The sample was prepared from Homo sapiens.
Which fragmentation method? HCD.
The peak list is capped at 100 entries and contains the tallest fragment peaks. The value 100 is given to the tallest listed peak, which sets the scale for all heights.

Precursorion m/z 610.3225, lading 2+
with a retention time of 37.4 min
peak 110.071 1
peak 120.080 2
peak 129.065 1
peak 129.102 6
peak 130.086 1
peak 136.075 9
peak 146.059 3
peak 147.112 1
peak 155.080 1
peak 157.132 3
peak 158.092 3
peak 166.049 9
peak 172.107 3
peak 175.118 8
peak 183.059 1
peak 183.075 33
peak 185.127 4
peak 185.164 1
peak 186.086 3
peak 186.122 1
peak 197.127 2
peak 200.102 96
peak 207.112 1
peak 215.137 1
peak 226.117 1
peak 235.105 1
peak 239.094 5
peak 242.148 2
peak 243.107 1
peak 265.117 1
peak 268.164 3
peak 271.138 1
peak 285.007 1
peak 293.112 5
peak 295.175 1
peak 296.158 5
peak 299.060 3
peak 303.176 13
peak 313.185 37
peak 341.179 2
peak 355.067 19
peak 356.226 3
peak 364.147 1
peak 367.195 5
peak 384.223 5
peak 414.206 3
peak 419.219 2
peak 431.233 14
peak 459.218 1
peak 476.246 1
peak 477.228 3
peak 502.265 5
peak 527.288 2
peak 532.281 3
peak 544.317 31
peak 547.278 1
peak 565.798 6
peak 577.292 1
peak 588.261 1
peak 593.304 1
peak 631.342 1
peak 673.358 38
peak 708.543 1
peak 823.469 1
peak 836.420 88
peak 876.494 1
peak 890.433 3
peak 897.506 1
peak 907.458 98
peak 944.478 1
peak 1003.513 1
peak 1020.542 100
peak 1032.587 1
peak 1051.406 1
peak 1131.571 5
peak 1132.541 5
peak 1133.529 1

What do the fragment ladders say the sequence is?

The precursor ion at m/z 610.3225 carries charge 2+, so its neutral mass is 1218.630 Da.

Start at 19.018 (water plus a proton) and follow the y series from the C-terminus:
y1 175.118: +156.100 = R
y? 303.176: +128.058 = a mass that would fit Q, or A + G
y? 431.233: +128.057 = Q
y? 544.317: +113.084 = L/I
y? 673.358: +129.041 = E
y? 836.420: +163.062 = Y
y? 907.458: +71.038 = A
y? 1020.542: +113.084 = L/I
Subtracting the last y ion from MH+: 199.10 = a mass that would fit A + Q

b ions read from the N-terminal end; the starting point is a proton (1.007):
b2 200.102: +199.095 = a mass that would fit A + Q
b3 313.185: +113.083 = L/I
b4 384.223: +71.038 = A

What the steps support is (199.095 Da)LAYELQ(128.058 Da)R; they leave the rest open. L = Leu or Ile.

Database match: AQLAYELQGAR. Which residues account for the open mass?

199.095: AQ, 199.096 by calculation
128.058: GA, 128.059 by calculation
Peptide mass: 1218.636 Da (calculated).

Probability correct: 0.99
Ions assigned: 129.065 internal GA, 136.075 Imm-Y, 157.132 internal LA-CO, 158.092 y1-NH3, 172.107 a2, 175.118 y1, 183.075 b2-NH3, 185.127 internal LA, 186.086 internal QG, 200.102 b2, 207.112 internal AY-CO, 235.105 internal AY, 242.148 internal QL, 265.117 internal YE-CO, 293.112 internal YE, 295.175 b3-H2O, 296.158 b3-NH3, 303.176 y3, 313.185 b3, 356.226 a4, 364.147 internal AYE, 367.195 b4-NH3, 384.223 b4, 414.206 y4-NH3, 431.233 y4, 476.246 internal QLAY, 477.228 internal LAYE, 502.265 y9-NH3^2, 527.288 y5-NH3, 544.317 y5, 565.798 y10-H2O^2, 673.358 y6, 836.420 y7, 890.433 y8-NH3, 907.458 y8, 1003.513 y9-NH3, 1020.542 y9, 1131.571 y10-NH3